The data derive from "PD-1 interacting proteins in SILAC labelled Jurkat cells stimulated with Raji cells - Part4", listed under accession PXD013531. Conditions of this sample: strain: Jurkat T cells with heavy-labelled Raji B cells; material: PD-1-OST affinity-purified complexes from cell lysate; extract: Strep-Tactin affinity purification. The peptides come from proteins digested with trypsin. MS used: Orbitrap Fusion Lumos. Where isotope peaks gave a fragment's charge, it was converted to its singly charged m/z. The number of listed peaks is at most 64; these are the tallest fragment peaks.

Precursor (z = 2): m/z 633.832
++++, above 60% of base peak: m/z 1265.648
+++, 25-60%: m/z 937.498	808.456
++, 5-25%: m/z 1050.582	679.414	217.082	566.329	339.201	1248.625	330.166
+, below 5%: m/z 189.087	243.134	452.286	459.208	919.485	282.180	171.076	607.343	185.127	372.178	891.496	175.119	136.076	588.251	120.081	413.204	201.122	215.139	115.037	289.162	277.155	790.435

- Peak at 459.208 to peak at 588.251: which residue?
  Between the peaks lies a gap of 129.043, matching glutamate (E), for which the residue mass is 129.043.

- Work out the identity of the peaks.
  y1 +R(+10) = 185.127, y2 +P = 282.180, y3 +G = 339.201, y4 +L = 452.286, y5 +N = 566.329, y6 +L = 679.414, y7 +E = 808.456, y8 +E = 937.498, y9 +L = 1050.582, b2 +TD = 217.082, b3 +L = 330.166, b4 +E = 459.208, b5 +E = 588.251, y8-H2O = 919.485, a2 = 189.087, internal LE-CO = 215.139, internal LE = 243.134, internal LEE = 372.178

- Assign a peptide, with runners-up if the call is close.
  TDLEELNLGPR(+10) (firm)